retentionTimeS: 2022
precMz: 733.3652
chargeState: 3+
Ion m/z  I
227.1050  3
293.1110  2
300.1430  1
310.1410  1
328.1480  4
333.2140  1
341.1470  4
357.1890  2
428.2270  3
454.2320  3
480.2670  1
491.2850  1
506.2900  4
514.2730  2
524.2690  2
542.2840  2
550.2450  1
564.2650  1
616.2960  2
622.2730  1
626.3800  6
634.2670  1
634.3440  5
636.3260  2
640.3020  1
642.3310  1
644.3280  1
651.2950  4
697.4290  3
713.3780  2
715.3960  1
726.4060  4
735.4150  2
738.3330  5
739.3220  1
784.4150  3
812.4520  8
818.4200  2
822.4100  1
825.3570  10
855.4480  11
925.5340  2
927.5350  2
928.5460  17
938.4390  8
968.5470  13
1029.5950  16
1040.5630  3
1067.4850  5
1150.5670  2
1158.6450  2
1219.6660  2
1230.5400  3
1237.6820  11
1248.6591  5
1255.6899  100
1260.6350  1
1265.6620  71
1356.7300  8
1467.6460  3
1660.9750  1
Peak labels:
mz,ion
564.2650,y5
651.2950,y6 +S
738.3330,y7 +S
825.3570,y8 +S
938.4390,y9 +L
1067.4850,y10 +E
1230.5400,y11 +Y
514.2730,b4
642.3310,b5 +Q
713.3780,b6 +A
357.1890,b6²⁺
784.4150,b7 +A
855.4480,b8 +A
428.2270,b8²⁺
968.5470,b9 +I
1260.6350,b11 +YE
634.2670,y6-NH3
Sequence: KQWAQAAAIYELSSSNSESK, 99%
Precursor mass error: +3.9 ppm; Share of listed intensity explained: 19%; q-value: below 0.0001; Protein match: Tetratricopeptide repeat-containing protein (SAMN05444388_1117, A0A1M5T6F1); Taxon: Flavobacterium johnsoniae; Neutral mass: 2197.074 Da; Order not shown by the fragments: K1-A4, N16-K20
Further peaks fit a co-eluting peptide: SLPQDIDAPPVVSK (2+, m/z 733.40): y3 333.2140, y7 697.4290, y8 812.4520, y9 925.5340, y10 1040.5630

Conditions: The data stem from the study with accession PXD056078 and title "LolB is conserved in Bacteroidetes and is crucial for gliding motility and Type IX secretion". Species of origin: Flavobacterium johnsoniae. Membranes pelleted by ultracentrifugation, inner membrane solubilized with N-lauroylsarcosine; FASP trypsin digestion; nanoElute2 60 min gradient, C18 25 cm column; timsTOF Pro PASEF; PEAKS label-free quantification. Peptides were produced with trypsin as the protease. Instrument of acquisition: timsTOF Pro.